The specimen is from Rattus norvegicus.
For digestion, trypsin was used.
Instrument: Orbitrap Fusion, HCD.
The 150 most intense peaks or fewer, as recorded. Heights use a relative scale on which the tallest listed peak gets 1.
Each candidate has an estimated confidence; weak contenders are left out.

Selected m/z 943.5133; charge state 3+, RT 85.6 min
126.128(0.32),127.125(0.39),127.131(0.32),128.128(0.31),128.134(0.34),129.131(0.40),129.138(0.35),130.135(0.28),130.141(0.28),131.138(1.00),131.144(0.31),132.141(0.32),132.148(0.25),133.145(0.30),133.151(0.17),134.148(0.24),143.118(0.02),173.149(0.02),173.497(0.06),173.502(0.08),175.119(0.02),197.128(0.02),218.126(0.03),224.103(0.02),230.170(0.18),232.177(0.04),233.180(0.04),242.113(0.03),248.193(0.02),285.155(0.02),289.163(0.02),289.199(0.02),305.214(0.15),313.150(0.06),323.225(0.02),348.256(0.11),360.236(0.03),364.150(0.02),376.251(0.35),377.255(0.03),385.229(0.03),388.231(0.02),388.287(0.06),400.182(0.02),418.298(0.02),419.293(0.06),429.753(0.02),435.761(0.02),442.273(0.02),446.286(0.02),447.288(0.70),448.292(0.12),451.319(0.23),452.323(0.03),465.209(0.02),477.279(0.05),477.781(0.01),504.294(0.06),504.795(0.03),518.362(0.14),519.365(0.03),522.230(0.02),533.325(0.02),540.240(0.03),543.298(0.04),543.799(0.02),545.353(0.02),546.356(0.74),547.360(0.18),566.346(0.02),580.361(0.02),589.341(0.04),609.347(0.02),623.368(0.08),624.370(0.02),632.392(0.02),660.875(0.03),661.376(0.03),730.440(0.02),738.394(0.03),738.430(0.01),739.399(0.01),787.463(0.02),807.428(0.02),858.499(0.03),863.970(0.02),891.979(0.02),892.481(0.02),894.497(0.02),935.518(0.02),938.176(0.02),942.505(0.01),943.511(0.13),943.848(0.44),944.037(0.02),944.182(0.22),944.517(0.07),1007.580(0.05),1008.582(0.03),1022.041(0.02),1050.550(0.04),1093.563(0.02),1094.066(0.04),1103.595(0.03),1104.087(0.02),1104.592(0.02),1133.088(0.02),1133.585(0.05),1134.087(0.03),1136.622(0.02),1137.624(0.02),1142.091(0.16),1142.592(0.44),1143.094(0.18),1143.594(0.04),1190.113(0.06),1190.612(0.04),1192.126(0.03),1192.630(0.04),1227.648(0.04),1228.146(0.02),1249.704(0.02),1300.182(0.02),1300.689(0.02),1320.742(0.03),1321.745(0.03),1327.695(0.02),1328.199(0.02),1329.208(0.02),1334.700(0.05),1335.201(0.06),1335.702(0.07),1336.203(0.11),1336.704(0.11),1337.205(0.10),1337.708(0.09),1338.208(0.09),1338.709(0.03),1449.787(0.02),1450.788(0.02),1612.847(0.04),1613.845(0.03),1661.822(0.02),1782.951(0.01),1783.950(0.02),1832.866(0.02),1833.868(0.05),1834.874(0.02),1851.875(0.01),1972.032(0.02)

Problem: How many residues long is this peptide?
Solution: 22 amino acid residues.

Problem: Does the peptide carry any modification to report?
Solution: Yes. On the peptide: a TMTpro tag on the N-terminus and a TMTpro tag on K22.

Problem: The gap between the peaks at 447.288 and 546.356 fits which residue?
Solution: Taking the difference yields 99.068, in agreement with valine (V), residue mass 99.068.

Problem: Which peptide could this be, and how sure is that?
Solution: [TMTpro]-AAVPSGASTGIYEALELRDGDK[TMTpro] (high, 99%)

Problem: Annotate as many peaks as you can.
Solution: 126.128 -> reporter ion | 127.125 -> reporter ion | 127.131 -> reporter ion | 128.128 -> reporter ion | 128.134 -> reporter ion | 129.131 -> reporter ion | 129.138 -> reporter ion | 130.135 -> reporter ion | 130.141 -> reporter ion | 131.138 -> reporter ion | 131.144 -> reporter ion | 132.141 -> reporter ion | 132.148 -> reporter ion | 133.145 -> reporter ion | 133.151 -> reporter ion | 134.148 -> reporter ion | 197.128 -> internal VP | 224.103 -> internal PSG-H2O | 242.113 -> internal PSG | 305.214 -> whole tag | 313.150 -> internal PSGA | 348.256 -> a1+ | 364.150 -> internal YEA | 376.251 -> b1+ | 377.255 -> b1+ isotope | 400.182 -> internal PSGAS | 419.293 -> a2+ | 447.288 -> b2+ | 448.292 -> b2+ isotope | 451.319 -> y1+ | 452.323 -> y1+ isotope | 504.294 -> y6++ | 504.795 -> y6++ isotope | 518.362 -> a3+ | 519.365 -> a3+ isotope | 546.356 -> b3+ | 547.360 -> b3+ isotope | 566.346 -> y2+ | 623.368 -> y3+ | 624.370 -> y3+ isotope | 660.875 -> y9++ | 661.376 -> y9++ isotope | 730.440 -> b5+ | 738.394 -> y4+ | 739.399 -> y4+ isotope | 787.463 -> b6+ | 858.499 -> b7+ | 891.979 -> y13++ | 892.481 -> y13++ isotope | 894.497 -> y5+ | 943.511 -> parent+++ | 1007.580 -> y6+ | 1008.582 -> y6+ isotope | 1093.563 -> y18++ | 1094.066 -> y18++ isotope | 1103.595 -> b10+ | 1104.592 -> b10+ isotope | 1133.088 -> y19-H2O++ | 1133.585 -> y19-NH3++ | 1134.087 -> y19-NH3++ isotope | 1136.622 -> y7+ | 1137.624 -> y7+ isotope | 1142.091 -> y19++ | 1142.592 -> y19++ isotope | 1143.094 -> y19++ 2nd isotope | 1143.594 -> y19++ 3rd isotope | 1249.704 -> y8+ | 1320.742 -> y9+ | 1321.745 -> y9+ isotope | 1449.787 -> y10+ | 1450.788 -> y10+ isotope | 1612.847 -> y11+ | 1613.845 -> y11+ isotope | 1782.951 -> y13+ | 1783.950 -> y13+ isotope

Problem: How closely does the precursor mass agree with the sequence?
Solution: Using the theoretical m/z of 943.5144, one obtains an error of -1.1 ppm.

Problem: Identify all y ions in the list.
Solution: y1, y2, y3, y4, y5, y6, y7, y8, y9, y10, y11, y13, y18 and y19.

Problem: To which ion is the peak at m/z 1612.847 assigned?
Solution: m/z 1612.847 represents y11+, namely the last 11 residues (YEALELRDGDK), charge 1+.